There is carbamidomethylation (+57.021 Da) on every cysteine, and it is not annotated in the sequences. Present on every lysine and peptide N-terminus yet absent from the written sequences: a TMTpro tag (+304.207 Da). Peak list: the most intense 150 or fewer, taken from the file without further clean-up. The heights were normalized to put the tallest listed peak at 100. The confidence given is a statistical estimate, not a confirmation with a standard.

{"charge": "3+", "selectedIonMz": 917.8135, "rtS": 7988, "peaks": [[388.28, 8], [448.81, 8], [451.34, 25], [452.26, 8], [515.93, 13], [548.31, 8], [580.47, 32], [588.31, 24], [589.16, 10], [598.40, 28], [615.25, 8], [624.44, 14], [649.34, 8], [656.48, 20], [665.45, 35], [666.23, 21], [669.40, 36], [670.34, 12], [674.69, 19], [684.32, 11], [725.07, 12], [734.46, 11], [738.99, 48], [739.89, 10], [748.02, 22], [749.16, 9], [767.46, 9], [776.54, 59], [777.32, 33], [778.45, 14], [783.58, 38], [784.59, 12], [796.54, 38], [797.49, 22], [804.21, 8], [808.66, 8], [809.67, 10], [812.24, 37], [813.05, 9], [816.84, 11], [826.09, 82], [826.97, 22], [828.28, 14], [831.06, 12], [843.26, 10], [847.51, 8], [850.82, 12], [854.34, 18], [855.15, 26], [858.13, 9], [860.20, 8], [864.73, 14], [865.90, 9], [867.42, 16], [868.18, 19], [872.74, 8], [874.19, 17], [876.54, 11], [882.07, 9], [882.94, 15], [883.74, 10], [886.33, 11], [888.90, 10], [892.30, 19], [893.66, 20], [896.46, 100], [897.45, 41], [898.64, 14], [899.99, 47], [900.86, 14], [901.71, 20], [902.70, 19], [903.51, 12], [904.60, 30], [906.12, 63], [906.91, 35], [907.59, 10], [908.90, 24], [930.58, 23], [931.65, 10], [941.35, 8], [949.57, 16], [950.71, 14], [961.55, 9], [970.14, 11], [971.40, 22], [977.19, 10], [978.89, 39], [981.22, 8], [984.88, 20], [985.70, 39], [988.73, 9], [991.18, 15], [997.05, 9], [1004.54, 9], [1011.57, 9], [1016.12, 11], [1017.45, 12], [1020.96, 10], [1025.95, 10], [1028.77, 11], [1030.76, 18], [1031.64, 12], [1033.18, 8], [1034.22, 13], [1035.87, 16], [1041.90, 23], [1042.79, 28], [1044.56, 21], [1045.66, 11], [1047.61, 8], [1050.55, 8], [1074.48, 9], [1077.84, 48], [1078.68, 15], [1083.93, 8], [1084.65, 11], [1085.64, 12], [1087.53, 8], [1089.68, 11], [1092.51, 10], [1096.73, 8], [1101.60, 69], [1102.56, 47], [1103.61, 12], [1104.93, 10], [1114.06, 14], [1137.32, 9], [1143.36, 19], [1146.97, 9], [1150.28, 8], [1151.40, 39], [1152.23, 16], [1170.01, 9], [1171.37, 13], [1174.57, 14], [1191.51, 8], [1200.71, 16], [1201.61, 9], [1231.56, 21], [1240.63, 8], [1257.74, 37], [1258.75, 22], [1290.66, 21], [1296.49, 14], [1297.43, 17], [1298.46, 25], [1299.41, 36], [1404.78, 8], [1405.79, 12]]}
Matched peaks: 451.34 -> y1; 598.40 -> y2; 669.40 -> y3; 783.58 -> y4; 930.58 -> y5; 1044.56 -> y6; 1101.60 -> y7; 1200.71 -> y8; 1257.74 -> y9; 1404.78 -> y10; 978.89 -> y15^2; 649.34 -> b4; 796.54 -> b5; 515.93 -> b7^2; 748.02 -> b11^2; 776.54 -> b12^2; 826.09 -> b13^2; 1077.84 -> b18^2; 1151.40 -> b19^2; 1084.65 -> y7-NH3; 1240.63 -> y9-NH3; 665.45 -> b10-H2O^2; 738.99 -> b11-H2O^2; 1033.18 -> b17-H2O^2; 580.47 -> b8^2 or y2-H2O; 452.26 -> y1+i; 670.34 -> y3+i; 784.59 -> y4+i; 797.49 -> b5+i; 931.65 -> y5+i; 1045.66 -> y6+i; 1102.56 -> y7+i; 1201.61 -> y8+i; 1258.75 -> y9+i
Possible sequences: {"VGTSFPHESTFGVGNFNAFK": 0.99}
Mods: only the fixed ones
Calculated monoisotopic mass: 2750.4313 Da
Precursor mass error: -4.6 ppm
Matched intensity: 34%
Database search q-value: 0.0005
Protein match: Vasculin (GPBP1, Q86WP2)
Position in protein: 234-253
Organism: Homo sapiens
Observed mass: 2750.419 Da
Order not shown by the fragments: V1-S4, P6-H7, E8-T10

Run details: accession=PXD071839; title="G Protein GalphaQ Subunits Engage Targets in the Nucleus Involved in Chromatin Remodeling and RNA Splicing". Material from Homo sapiens was analysed. The sample: strain: HEK293A; material: cells; extract: streptavidin pulldown of biotinylated proteins; multiplexed conditions: Galphaq(Q209L)-TurboID, Galphaq(wild type)-TurboID, TurboID-CaaX control. Peptides were generated by digestion with trypsin. Spectra were acquired by CID fragmentation; the instrument was Orbitrap Fusion. The fragment scans are low resolution (about ±0.5 m/z).